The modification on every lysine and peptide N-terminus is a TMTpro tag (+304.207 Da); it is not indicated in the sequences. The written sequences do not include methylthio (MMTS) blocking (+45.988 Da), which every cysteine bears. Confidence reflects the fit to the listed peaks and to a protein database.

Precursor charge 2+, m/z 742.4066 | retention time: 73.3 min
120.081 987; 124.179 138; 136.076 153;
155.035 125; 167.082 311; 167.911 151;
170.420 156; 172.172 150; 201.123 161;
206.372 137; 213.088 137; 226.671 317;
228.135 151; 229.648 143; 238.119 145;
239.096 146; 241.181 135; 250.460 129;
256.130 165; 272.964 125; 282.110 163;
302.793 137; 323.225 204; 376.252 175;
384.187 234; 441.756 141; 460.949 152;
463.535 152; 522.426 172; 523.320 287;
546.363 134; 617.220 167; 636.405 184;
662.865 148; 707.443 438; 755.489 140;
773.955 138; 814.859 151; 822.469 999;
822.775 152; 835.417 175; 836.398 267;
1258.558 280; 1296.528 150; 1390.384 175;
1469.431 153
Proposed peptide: AFLADPSAFVAA 0.55 or another sequence or form 0.45
Precursor neutral mass: 1482.799 Da
Annotation: b(1) (376.25) | b(2) (523.32) | b(3) (636.41) | b(4) (707.44) | b(5) (822.47) | int PSA-H2O (238.12) | int PSA (256.13) | imm. F (120.08)

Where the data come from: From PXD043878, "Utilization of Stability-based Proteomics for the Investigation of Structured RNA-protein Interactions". The sample was taken from Homo sapiens. The sample: strain: LNCaP; material: nuclear lysate. Proteolysis was carried out with trypsin. Instrument used: Orbitrap Exploris 480. Fragmentation used: HCD.